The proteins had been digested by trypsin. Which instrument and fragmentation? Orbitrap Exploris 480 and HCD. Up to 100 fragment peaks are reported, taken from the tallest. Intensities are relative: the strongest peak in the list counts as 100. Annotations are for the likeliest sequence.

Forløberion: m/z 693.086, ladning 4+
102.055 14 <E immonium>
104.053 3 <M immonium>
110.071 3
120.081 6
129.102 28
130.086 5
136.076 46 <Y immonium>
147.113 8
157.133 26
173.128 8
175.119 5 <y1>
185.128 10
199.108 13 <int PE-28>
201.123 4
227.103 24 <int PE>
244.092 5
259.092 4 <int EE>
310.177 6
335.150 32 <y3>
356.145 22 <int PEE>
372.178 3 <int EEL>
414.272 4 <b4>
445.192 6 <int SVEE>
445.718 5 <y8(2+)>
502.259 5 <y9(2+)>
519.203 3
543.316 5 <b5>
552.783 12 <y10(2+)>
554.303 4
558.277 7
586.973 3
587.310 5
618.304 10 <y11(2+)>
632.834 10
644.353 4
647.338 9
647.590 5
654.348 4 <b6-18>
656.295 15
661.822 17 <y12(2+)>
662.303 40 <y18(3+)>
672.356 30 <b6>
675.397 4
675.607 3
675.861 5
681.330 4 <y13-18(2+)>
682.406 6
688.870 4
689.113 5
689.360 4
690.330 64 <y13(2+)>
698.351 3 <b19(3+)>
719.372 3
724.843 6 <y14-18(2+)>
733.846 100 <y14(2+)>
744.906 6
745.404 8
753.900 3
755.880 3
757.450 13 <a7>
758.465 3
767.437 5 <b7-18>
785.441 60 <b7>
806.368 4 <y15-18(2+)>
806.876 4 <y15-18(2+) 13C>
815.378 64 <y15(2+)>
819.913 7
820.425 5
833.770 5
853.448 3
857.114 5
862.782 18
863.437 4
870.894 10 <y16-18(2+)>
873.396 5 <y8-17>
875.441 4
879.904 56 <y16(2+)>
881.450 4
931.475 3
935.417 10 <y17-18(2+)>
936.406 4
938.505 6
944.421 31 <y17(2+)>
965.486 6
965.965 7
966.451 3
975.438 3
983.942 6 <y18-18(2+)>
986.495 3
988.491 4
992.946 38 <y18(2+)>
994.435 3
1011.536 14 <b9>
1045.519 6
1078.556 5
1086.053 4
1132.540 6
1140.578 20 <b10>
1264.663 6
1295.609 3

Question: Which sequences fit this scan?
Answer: {"KVSVEELPEEYSGSMTLGRNLDGCR": "99%"}

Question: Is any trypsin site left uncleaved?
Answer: 2 altogether: after K1 and R19.